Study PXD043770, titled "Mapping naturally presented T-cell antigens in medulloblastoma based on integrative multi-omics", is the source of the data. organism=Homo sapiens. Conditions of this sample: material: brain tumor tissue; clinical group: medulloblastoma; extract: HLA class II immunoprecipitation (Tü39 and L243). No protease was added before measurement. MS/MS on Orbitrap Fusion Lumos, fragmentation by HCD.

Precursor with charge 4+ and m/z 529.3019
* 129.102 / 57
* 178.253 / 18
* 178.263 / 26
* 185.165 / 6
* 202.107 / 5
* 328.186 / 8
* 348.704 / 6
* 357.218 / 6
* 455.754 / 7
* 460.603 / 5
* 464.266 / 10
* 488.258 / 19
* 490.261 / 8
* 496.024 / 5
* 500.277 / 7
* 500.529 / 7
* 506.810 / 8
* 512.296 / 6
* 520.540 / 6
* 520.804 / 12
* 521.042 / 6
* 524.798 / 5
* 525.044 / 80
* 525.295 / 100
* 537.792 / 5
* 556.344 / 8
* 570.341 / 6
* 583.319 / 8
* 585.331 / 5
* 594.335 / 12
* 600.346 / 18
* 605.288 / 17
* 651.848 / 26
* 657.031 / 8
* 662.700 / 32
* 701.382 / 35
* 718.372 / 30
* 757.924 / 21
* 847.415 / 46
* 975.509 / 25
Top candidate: KGTQGKIVDLVKELDRDTV (0.99)
Modified residues: none
Share of listed intensity explained: 76%
Cleavages seen: 11 of 18
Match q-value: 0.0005
Protein: Alpha-1-antitrypsin (SERPINA1, P01009)
Taxon: Homo sapiens
Precursor neutral mass: 2113.178 Da
Assigned peaks: 490.261 [y4]; 605.288 [y5]; 718.372 [y6]; 847.415 [y7]; 975.509 [y8]; 488.258 [y8++]; 537.792 [y9++]; 594.335 [y10++]; 651.848 [y11++]; 701.382 [y12++]; 757.924 [y13++]; 662.700 [y18+++]; 600.346 [b6]; 357.218 [b7++]; 464.266 [b9++]; 520.804 [b10++]; 570.341 [b11++]; 585.331 [y10-H2O++]; 583.319 [b6-NH3]; 348.704 [b7-NH3++]; 455.754 [b9-NH3++]; 512.296 [b10-NH3++]; 524.798 [p-H2O++++]; 525.044 [p-NH3++++]; 328.186 [int. IVD]; 525.295 [p-NH3++++ M+1]